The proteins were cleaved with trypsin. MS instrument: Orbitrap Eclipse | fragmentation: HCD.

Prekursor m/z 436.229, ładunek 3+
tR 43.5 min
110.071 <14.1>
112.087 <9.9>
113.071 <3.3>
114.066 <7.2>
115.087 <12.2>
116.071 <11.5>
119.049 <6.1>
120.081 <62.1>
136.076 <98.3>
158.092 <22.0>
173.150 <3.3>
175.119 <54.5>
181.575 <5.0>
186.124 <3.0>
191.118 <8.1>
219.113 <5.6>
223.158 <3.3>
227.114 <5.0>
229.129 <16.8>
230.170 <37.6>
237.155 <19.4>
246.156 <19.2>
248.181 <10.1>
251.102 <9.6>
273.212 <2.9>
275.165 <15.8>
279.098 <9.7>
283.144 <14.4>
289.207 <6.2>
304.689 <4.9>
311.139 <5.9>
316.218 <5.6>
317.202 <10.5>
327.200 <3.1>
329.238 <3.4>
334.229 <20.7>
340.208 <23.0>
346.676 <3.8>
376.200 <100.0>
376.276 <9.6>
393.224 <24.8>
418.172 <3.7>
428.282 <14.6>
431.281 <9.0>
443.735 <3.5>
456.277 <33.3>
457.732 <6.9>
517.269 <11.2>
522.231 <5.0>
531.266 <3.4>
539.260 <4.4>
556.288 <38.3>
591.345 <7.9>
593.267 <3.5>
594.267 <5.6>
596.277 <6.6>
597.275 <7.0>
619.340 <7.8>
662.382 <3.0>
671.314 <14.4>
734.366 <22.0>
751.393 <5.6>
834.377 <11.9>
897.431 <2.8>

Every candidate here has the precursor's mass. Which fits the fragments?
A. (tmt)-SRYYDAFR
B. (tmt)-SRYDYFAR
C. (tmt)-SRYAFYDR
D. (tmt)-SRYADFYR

Best fit: B

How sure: 0.99
Peak annotations:
m/z 112.087: imm(R-NH3)
m/z 120.081: imm(F)
m/z 136.076: imm(Y)
m/z 158.092: y1-NH3+
m/z 175.119: y1+
m/z 191.118: internal-FA-CO
m/z 219.113: internal-FA
m/z 229.129: y2-NH3+
m/z 230.170: intact tag
m/z 237.155: b2++
m/z 246.156: y2+
m/z 251.102: internal-YD-CO
m/z 279.098: internal-YD
m/z 283.144: internal-YF-CO
m/z 289.207: a1+
m/z 311.139: internal-YF
m/z 317.202: b1+
m/z 376.200: b4++
m/z 393.224: y3+
m/z 456.277: b2-NH3+
m/z 457.732: b5++
m/z 531.266: b6++
m/z 539.260: y4-NH3+
m/z 556.288: y4+
m/z 619.340: b3-NH3+
m/z 671.314: y5+
m/z 734.366: b4-NH3+
m/z 751.393: b4+
m/z 834.377: y6+
m/z 897.431: b5-NH3+